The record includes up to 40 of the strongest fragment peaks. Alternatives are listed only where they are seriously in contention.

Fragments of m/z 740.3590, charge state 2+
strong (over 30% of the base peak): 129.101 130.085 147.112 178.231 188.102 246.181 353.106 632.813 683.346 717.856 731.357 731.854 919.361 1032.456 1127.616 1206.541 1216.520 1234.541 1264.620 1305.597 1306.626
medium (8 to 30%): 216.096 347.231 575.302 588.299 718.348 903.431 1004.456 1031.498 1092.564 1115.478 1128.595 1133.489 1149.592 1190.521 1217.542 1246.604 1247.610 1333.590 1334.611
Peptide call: DTNGSQFFLTTVK plus a sodium ion in place of a proton (+21.982 Da), site not determined
Confidence: 90%
Not ruled out: none in contention
From protein: Uncharacterized protein (I4F81_004884, A0ACC3BX47)
Position in protein: 106-118
Neutral mass: 1478.703 Da
Peak identities:
147.112	y1
246.181	y2
347.231	y3
1127.616	y10
353.106	b3
919.361	b8
1032.456	b9
1133.489	b10
1234.541	b11
1333.590	b12
129.101	y1-H2O
130.085	y1-NH3
1115.478	b10-H2O
1216.520	b11-H2O
1206.541	a11
731.357	parent-H2O²⁺
731.854	parent-NH3²⁺
188.102	internal-TN-CO
216.096	internal-TN

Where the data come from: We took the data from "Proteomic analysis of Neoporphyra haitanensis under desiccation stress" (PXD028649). This one is from Pyropia haitanensis. Sample details: material: thalli; treatment: desiccation to 5% relative water content. The proteins were cleaved with trypsin. Instrument used: Orbitrap Fusion Lumos. Fragmentation used: HCD.